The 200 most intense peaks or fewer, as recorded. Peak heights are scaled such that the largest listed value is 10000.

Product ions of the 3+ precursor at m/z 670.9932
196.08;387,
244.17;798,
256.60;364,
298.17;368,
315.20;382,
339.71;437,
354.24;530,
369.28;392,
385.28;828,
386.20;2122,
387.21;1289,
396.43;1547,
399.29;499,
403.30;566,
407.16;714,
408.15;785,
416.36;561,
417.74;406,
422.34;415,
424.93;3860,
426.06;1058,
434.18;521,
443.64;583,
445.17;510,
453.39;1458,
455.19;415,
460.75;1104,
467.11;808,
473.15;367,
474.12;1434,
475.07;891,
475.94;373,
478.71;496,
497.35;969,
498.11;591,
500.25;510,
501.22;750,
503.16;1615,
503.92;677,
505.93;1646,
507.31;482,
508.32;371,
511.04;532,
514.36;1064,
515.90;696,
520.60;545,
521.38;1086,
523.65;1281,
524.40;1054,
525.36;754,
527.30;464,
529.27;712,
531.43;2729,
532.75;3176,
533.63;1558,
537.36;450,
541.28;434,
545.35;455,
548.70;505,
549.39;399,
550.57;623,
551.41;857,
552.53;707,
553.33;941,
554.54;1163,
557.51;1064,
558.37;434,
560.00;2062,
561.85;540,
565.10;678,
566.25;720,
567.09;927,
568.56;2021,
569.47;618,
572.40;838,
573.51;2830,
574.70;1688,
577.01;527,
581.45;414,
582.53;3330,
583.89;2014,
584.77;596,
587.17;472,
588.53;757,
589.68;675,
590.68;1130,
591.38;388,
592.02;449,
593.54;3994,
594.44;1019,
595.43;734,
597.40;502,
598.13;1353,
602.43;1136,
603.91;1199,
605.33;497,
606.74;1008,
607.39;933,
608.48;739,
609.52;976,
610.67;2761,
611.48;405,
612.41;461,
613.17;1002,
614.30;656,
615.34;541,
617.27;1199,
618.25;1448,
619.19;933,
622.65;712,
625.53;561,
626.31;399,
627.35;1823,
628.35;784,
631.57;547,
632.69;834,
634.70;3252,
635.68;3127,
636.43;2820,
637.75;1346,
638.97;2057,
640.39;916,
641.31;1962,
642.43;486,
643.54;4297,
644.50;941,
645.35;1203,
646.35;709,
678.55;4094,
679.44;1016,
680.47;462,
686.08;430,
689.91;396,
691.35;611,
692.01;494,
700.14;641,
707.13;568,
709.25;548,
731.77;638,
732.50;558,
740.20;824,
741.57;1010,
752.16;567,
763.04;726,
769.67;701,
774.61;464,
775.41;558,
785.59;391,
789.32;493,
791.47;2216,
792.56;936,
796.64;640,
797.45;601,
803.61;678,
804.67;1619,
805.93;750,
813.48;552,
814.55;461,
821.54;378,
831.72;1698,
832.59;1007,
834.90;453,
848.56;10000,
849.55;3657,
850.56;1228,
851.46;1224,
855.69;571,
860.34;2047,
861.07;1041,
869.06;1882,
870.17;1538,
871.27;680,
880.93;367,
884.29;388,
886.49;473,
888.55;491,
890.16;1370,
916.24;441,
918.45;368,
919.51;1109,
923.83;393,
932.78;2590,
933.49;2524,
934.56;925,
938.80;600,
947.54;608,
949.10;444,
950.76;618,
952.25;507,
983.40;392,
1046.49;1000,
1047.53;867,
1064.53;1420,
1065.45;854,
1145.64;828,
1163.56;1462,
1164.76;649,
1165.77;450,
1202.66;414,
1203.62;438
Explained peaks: 678.55 y5, 791.47 y6, 848.56 y7, 424.93 y7++, 947.54 y8, 821.54 b7, 1064.53 b9, 532.75 b9++, 1163.56 b10, 582.53 b10++, 869.06 b15++, 640.39 b6-H2O, 385.28 b4-H2O or y3-H2O, 531.43 y4 or y9++, 679.44 y5 isotope, 792.56 y6 isotope, 849.55 y7 isotope, 1065.45 b9 isotope
Matches:
1. EDSARVYENVGLM(+15.99)QQQK (0.95)
Modifications: oxidation on M13; Calculated monoisotopic mass: 2009.9477 Da; Error: +5.0 ppm; Matched intensity: 21%; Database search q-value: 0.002; Taxon: Homo sapiens; Precursor neutral mass: 2009.958 Da; Stretches of unproven order: E1-Y7, E8-N9, M13-Q15, Q16-K17

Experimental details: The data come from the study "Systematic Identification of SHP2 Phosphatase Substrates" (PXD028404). Sampled organism(s): Homo sapiens. The study identifies direct substrates of the tyrosine phosphatase SHP2 (PTPN11) by combining three phosphoproteomic experiments in SHP2-knockout HEK293 cells re-expressing wild-type or substrate-trapping (C459S/D425A) SHP2 after EGF stimulation. The experiments are pull-down of the trapping mutant complex, global phosphotyrosine profiling, and an in vitro dephosphorylation assay of vanadate-released trapped substrates. DOK1 pull-downs were used for validation. Digestion of the proteins employed trypsin. Fragmentation: CID; instrument: LTQ Orbitrap Velos. Fragment m/z values are accurate only to about 0.5.